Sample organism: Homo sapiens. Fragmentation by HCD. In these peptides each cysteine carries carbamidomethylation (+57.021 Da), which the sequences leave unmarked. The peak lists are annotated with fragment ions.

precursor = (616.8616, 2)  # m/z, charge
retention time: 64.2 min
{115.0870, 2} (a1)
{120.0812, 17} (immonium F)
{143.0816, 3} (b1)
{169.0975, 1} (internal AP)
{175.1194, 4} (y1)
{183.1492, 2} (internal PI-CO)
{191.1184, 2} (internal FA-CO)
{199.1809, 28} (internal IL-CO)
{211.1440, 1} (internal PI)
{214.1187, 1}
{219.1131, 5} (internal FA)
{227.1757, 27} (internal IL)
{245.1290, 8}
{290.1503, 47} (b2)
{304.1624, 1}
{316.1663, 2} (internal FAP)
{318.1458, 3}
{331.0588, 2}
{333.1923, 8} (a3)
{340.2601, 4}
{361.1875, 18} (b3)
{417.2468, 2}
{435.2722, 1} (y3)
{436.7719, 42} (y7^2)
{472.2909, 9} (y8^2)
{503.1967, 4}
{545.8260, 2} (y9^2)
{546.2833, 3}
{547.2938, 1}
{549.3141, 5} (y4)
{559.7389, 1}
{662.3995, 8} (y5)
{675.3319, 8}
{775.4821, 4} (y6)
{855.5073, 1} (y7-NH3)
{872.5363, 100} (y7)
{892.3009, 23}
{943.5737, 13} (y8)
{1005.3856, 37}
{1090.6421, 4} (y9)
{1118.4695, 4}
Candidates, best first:
  [+43.0058]-VFAPILNFLR (prob. 99%)
Share of listed intensity explained: 78%
From protein: SH3KBP1-binding protein 1 (SHKBP1, Q8TBC3)
Location: 71-80
Protein's organism: Homo sapiens
Measured neutral mass: 1231.709 Da